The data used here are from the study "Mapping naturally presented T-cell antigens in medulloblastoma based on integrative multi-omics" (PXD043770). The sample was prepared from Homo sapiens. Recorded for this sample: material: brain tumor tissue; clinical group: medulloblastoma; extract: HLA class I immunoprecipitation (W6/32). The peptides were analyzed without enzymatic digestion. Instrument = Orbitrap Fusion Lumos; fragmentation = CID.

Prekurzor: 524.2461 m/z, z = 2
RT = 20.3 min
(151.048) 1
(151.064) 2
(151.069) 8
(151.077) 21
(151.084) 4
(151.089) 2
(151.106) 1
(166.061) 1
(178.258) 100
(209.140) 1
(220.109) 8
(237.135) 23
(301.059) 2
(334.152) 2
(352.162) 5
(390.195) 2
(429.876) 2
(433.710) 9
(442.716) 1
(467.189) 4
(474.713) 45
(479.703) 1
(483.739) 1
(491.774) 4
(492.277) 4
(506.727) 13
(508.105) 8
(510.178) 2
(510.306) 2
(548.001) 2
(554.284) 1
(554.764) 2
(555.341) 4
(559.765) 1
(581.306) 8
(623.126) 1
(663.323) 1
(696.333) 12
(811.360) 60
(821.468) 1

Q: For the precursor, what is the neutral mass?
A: A neutral mass of 1046.478 Da follows from (m/z − 1.00728) × 2.

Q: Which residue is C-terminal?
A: Tyrosine, Y.

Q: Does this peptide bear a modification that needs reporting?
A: No modification to report.

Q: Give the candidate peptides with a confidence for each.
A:
* VHDDGRVSY (99%)

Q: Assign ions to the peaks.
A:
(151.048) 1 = ?
(151.064) 2 = ?
(151.069) 8 = ?
(151.077) 21 = ?
(151.084) 4 = ?
(151.089) 2 = ?
(151.106) 1 = ?
(166.061) 1 = ?
(178.258) 100 = ?
(209.140) 1 = a2+
(220.109) 8 = ?
(237.135) 23 = b2+
(301.059) 2 = ?
(334.152) 2 = b3-H2O+
(352.162) 5 = b3+
(390.195) 2 = b7++
(429.876) 2 = ?
(433.710) 9 = b8++
(442.716) 1 = ?
(467.189) 4 = b4+
(474.713) 45 = y8++
(479.703) 1 = ?
(483.739) 1 = ?
(491.774) 4 = ?
(492.277) 4 = ?
(506.727) 13 = ?
(508.105) 8 = ?
(510.178) 2 = ?
(510.306) 2 = ?
(548.001) 2 = ?
(554.284) 1 = ?
(554.764) 2 = ?
(555.341) 4 = ?
(559.765) 1 = ?
(581.306) 8 = y5+
(623.126) 1 = ?
(663.323) 1 = ?
(696.333) 12 = y6+
(811.360) 60 = y7+
(821.468) 1 = ?

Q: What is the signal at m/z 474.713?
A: For m/z 474.713, the assignment is y8++: the last 8 residues (HDDGRVSY), charge 2+.

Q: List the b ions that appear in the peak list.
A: b2, b3, b4, b7 and b8.